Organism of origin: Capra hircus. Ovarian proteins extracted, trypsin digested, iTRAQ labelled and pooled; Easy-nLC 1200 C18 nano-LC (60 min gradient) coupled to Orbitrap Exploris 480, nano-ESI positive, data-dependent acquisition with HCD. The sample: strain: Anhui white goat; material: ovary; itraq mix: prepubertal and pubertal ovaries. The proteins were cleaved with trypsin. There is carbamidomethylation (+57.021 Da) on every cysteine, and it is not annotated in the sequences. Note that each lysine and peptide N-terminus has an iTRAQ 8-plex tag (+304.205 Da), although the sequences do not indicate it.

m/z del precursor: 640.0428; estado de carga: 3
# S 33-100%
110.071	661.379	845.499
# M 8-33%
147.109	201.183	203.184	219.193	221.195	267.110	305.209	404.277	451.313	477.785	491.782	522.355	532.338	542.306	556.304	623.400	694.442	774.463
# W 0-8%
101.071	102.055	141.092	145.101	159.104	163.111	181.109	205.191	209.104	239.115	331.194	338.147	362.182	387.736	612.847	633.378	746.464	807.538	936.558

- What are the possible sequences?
  VQELAHELATAK
Confidence in the match: very strong, 99%

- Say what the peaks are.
  451.31 (y1) | 522.36 (y2) | 623.40 (y3) | 694.44 (y4) | 936.56 (y6) | 404.28 (b1) | 532.34 (b2) | 661.38 (b3) | 774.46 (b4) | 845.50 (b5) | 491.78 (b6(2+)) | 556.30 (b7(2+)) | 612.85 (b8(2+)) | 633.38 (a3) | 746.46 (a4) | 181.11 (internal AH-CO) | 209.10 (internal AH) | 239.12 (internal HE-CO) | 267.11 (internal HE) | 338.15 (internal AHE) | 101.07 (immonium Q) | 102.06 (immonium E) | 110.07 (immonium H) | 305.21 (tag ion)

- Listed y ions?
  y1, y2, y3, y4 and y6.

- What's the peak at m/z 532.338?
  The signal at m/z 532.338 corresponds to b2, namely the first 2 residues (VQ), charge 1+.

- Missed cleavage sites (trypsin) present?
  Missed sites: 0.

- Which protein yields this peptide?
  Peroxisomal membrane protein PEX14 (PEX14, A0A8C2Y0E6), residues 200 to 211.